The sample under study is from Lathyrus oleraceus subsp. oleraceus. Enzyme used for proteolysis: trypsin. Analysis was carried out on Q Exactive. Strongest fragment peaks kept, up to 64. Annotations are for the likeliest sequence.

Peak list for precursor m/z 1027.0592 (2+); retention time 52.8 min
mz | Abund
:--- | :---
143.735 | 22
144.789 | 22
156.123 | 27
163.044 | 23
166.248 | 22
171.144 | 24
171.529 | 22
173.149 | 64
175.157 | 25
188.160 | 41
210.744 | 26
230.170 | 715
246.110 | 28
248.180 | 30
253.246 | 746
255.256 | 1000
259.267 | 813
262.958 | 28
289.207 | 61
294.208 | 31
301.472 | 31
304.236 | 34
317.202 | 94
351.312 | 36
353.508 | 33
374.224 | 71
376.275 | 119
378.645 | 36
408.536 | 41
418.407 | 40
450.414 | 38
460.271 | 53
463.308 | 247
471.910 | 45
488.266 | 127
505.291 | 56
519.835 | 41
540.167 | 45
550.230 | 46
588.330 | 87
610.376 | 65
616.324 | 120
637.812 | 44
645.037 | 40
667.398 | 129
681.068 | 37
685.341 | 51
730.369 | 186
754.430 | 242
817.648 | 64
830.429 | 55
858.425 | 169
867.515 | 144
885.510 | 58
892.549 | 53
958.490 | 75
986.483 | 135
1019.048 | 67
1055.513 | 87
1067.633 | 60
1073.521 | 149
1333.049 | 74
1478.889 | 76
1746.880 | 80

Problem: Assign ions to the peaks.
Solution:
  376.275 y1
  463.308 y2
  610.376 y3
  667.398 y4
  754.430 y5
  867.515 y6
  1067.633 y8
  317.202 b1
  374.224 b2
  488.266 b3
  616.324 b4
  730.369 b5
  858.425 b6
  986.483 b7
  1073.521 b8
  1055.513 b8-H2O
  289.207 a1
  460.271 a3
  588.330 a4
  830.429 a6
  958.490 a7
  230.170 whole tag

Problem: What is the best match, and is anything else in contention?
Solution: (+229.16)-SGNQNQQSILSGFSK(+229.16)
Match confidence: secure, 99%
Alternative assignments: none in contention

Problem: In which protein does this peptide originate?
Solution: Cupin type-1 domain-containing protein (KIW84_050650, A0A9D5AEW2, Pisum sativum), residues 165 to 179 (not unique: other genes encoding it, 3).

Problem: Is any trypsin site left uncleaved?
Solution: Count: 0.

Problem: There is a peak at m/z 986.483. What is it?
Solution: m/z 986.483 = b7; the first 7 residues (SGNQNQQ), charge 1+.